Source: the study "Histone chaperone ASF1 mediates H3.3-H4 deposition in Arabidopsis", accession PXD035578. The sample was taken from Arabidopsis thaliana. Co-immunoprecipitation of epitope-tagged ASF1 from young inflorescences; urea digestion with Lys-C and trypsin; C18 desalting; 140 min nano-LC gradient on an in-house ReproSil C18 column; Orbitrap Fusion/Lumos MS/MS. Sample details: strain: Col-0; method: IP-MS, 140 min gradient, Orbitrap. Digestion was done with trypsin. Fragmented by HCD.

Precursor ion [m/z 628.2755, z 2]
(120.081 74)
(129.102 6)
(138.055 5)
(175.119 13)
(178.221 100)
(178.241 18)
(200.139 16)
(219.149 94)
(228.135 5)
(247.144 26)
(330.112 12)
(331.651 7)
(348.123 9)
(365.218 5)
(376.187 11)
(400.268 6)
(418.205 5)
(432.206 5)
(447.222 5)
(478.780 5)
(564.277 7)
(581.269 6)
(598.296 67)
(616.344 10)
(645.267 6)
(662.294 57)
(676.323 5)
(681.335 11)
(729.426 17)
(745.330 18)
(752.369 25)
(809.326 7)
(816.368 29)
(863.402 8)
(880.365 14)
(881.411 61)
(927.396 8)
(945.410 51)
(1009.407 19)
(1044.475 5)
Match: FVEAM[+15.9949]PM[+15.9949]NER
Confidence: 0.99
Modifications: oxidation on M5 and oxidation on M7; Chemical formula: C52H82N14O18S2; Backbone bonds with an ion: 6 of 9; Order not fixed by the main ion series: F1-V2, P6-M7, N8-E9
Fragment annotation: imm F 120.08, y1+ 175.12, a2+ 219.15, b2+ 247.14, int EAM[+15.9949]-H2O 330.11, y5++ 331.65, int EAM[+15.9949] 348.12, b3+ 376.19, y3+ 418.21, b4+ 447.22, y5-CH4SO+ 598.30, y5-NH3+ 645.27, y5+ 662.29, y6-CH4SO+ 745.33, y6+ 809.33, y7-CH4SO+ 816.37, y7+ 880.37, y8-CH4SO+ 945.41, y8+ 1009.41, y9-CH4SO+ 1044.48